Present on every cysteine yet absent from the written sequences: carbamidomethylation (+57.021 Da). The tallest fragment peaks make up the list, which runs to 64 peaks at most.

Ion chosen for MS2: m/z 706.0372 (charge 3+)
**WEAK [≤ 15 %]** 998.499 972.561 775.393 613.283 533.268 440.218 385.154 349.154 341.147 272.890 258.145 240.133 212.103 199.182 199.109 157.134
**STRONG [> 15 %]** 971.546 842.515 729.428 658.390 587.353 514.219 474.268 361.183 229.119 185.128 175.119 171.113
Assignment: GLSFGAPTEGEVELAALIADR
Match confidence: 0.99
Modified residues: none | Formula: C93H150N24O32 | Calculated mass: 2115.0848 Da | Bonds covered: 11 of 20 | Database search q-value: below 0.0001 | From protein: Glutamate-1-semialdehyde 2,1-aminomutase (NMQ05_16285, A0ACD4B5E0) | Residues: 83-103 | Neutral mass: 2115.090 Da | Order not shown by the fragments: G1-L2, F4-A6, P7-V12, A19-D20
Marked peaks:
- internal LA-CO, 157.134
- b(2), 171.113
- y(1), 175.119
- internal LA, 185.128
- internal PT, 199.109
- internal EV, 229.119
- b(3)-H2O, 240.133
- b(3), 258.145
- y(3), 361.183
- y(4), 474.268
- internal PTEGE, 514.219
- b(6), 533.268
- y(5), 587.353
- internal PTEGEV, 613.283
- y(6), 658.390
- y(7), 729.428
- y(8), 842.515
- y(9), 971.546

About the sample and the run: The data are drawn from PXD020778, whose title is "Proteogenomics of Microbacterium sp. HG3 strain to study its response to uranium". Sample species: Microbacterium sp. Recorded for this sample: strain: HG3. Proteins were cut into peptides with trypsin. These spectra were measured on Q Exactive HF.